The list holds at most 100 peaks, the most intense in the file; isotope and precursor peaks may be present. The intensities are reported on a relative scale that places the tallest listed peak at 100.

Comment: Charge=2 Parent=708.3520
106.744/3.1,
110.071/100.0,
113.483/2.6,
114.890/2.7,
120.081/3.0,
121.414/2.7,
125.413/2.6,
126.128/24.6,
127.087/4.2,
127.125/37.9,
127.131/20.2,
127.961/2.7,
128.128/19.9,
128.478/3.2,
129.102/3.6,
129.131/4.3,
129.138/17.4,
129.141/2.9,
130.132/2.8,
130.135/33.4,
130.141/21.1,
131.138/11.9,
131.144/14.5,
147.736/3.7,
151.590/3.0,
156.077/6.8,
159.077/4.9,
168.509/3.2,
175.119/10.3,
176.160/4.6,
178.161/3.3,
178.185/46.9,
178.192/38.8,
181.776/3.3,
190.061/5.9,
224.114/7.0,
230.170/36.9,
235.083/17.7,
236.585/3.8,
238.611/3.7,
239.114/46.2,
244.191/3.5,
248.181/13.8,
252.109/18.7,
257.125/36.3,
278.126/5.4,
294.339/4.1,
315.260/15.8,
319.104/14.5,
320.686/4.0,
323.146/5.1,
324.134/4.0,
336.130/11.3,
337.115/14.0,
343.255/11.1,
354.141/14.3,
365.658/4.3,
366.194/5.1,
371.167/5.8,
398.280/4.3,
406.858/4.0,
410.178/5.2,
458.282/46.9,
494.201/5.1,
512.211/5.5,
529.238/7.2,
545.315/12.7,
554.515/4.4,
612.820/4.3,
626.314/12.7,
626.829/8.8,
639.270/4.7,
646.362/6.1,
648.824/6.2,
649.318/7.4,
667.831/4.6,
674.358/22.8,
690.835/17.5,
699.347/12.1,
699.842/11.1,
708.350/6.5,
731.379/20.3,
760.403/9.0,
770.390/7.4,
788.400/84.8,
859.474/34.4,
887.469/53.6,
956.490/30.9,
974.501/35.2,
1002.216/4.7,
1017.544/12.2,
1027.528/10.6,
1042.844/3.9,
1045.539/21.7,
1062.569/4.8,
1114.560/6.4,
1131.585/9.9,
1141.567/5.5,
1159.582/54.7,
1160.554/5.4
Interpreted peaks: 110.071 imm H, 126.128 reporter, 127.125 reporter, 127.131 reporter, 128.128 reporter, 129.131 reporter, 129.138 reporter, 129.141 reporter, 130.132 reporter, 130.135 reporter, 130.141 reporter, 131.138 reporter, 131.144 reporter, 159.077 SA internal, 224.114 NH-CO internal, 230.170 intact tag, 239.114 y2-H2O, 252.109 NH internal, 257.125 y2, 315.260 a1, 323.146 ANH internal, 343.255 b1, 354.141 y3-NH3, 371.167 y3, 410.178 SANH internal, 458.282 b2, 512.211 y5-NH3, 529.238 y5, 545.315 b3, 646.362 a4, 648.824 b11(2+), 674.358 b4, 699.347 p-H2O(2+), 708.350 p(2+), 731.379 b5, 760.403 a6, 770.390 b6-H2O, 788.400 b6, 859.474 a7, 887.469 b7, 956.490 b8-H2O, 974.501 b8, 1017.544 a9, 1027.528 b9-H2O, 1045.539 b9, 1131.585 a10, 1141.567 b10-H2O, 1159.582 b10
First choice: [TMT6plex]-IDSEGGVSANHT [confident]
Calculated mass: 1414.6891 Da | Share of listed intensity explained: 73% | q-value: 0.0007 | From protein: Peroxisomal multifunctional enzyme type 2 (HSD17B4, P51659) | Protein's organism: Homo sapiens | Peptide ends: one end was not made by the enzyme | Residues the ladder does not order: none

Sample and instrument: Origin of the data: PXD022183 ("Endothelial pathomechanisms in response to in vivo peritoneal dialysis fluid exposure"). Organism of origin: Homo sapiens. enzyme=trypsin. Fragment spectra were generated by HCD and measured on Q Exactive.